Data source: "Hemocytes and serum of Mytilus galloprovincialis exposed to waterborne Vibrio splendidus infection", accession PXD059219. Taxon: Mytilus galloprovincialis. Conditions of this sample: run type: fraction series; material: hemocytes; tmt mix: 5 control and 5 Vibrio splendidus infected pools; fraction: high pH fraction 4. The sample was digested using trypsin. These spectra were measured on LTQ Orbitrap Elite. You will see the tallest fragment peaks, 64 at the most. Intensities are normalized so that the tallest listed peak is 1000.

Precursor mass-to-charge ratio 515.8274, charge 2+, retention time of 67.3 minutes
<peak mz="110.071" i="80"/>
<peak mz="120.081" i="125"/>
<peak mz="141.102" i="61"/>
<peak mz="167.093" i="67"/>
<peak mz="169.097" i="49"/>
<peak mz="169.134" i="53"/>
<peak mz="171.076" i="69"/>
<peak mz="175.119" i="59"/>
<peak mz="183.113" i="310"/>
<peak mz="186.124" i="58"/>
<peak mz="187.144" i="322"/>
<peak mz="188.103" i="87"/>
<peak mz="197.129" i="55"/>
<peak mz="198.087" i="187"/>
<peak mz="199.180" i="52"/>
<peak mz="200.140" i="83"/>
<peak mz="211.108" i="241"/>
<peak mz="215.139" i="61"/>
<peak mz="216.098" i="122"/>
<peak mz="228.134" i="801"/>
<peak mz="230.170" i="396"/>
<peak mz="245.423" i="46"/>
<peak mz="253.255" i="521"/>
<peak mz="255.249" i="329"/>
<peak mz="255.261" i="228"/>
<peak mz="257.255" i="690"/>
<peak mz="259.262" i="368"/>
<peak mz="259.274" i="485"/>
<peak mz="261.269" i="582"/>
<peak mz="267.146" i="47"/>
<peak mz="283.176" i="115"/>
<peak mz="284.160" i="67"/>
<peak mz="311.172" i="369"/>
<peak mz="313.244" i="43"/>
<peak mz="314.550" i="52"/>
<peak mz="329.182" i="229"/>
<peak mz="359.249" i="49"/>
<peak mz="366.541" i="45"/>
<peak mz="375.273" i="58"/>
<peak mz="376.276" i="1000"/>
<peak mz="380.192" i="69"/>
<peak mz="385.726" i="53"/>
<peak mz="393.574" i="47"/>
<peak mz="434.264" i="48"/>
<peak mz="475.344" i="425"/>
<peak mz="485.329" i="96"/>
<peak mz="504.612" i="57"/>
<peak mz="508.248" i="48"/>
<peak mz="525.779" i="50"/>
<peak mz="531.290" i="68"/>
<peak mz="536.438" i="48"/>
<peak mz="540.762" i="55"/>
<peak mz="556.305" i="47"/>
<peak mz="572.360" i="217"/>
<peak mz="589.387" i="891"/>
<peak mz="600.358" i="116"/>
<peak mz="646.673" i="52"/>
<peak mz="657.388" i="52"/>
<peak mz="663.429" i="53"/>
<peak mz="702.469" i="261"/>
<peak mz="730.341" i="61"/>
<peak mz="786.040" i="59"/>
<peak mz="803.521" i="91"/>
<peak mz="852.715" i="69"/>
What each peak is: 376.276 [y1], 589.387 [y3], 228.134 [b2], 475.344 [y2], 230.170 [cleaved tag], 311.172 [b3-H2O], 187.144 [int TL-CO], 702.469 [y4], 211.108 [b2-NH3], 329.182 [b3], 572.360 [y3-NH3], 198.087 [int NT-H2O], 216.098 [int NT], 803.521 [y5], 188.103 [int NT-CO], 200.140 [a2], 215.139 [int TL], 197.129 [int TL-H2O], 359.249 [y1-NH3], 556.305 [b5]
Putative peptide: LNTLNVK[TMT6plex], 0.98
Modified residues: a TMT 6/10/11-plex tag on K7
Molecular formula: C43[13C]4H84N11[15N]O13
Calculated mass: 1029.6385 Da
Error: +1.7 ppm
Intensity explained: 51%
Backbone bonds with an ion: 5 of 6
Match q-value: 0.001
Source protein: Polypyrimidine tract-binding protein 1 (MGAL_10B090586, A0A8B6BKT4)
Protein positions: 268-274
Taxon: Mytilus galloprovincialis
Measured neutral mass: 1029.640 Da
Order not fixed by the main ion series: L1-N2